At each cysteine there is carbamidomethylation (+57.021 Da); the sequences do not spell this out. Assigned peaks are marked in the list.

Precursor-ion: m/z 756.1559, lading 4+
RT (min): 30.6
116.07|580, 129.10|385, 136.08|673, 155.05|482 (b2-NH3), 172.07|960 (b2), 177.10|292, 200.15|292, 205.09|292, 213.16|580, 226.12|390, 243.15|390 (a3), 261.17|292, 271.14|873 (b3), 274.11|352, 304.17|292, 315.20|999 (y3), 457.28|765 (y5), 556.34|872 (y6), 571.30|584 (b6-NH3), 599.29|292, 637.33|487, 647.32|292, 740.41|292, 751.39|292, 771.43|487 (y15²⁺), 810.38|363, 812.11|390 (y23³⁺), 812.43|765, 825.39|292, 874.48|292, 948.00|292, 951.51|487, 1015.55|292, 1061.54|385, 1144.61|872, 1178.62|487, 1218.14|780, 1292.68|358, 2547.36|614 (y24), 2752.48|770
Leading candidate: GNVGFIFTNSDLKSVRDTITSNVVAAPAK, probability 0.90
Theoretical neutral mass: 3020.5931 Da; Bonds covered: 8 of 28; Observed mass: 3020.594 Da; Residues whose order the peaks leave open: G1-N2, G4-F5, F7-S14, V15-V23, P27-K29

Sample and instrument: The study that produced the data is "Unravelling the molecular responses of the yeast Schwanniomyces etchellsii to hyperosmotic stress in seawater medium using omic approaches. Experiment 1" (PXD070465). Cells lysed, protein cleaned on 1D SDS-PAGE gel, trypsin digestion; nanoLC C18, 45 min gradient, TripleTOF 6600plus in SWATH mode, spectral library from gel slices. The peptides come from proteins digested with trypsin. The experiment used TripleTOF 6600+ as its mass spectrometer.